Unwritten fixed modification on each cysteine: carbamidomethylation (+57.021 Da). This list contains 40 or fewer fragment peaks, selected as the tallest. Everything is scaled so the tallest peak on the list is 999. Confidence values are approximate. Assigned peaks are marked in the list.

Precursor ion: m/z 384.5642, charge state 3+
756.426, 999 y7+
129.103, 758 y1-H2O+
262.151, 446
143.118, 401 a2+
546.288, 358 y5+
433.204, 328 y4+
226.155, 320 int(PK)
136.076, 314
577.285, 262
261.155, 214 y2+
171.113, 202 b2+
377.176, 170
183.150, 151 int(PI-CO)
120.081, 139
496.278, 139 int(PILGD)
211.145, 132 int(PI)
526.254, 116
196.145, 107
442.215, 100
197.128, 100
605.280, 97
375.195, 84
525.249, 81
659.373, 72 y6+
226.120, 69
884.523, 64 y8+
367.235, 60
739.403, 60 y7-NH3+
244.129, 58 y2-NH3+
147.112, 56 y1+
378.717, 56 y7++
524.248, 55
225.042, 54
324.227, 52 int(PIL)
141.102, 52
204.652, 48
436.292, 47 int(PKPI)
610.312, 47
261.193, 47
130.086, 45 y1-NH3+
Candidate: VAPKPILGDNK
Confidence: very strong, 99%
Molecular formula: C52H90N14O15 | Theoretical neutral mass: 1150.6710 Da | Cleavages seen: 8 of 10 | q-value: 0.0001 | Observed mass: 1150.671 Da | Residues whose order the peaks leave open: V1-A2, G8-D9

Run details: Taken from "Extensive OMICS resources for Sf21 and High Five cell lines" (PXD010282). The study covers Spodoptera frugiperda and Trichoplusia ni. Experimental condition: strain: High Five; material: cells; extract: tryptic peptides, high pH reversed-phase prefractionated; method: MaxQuant Andromeda peak list, HCD FTMS. Digestion: trypsin. Processing: isotope clusters collapsed and converted to charge 1; other peaks left as measured.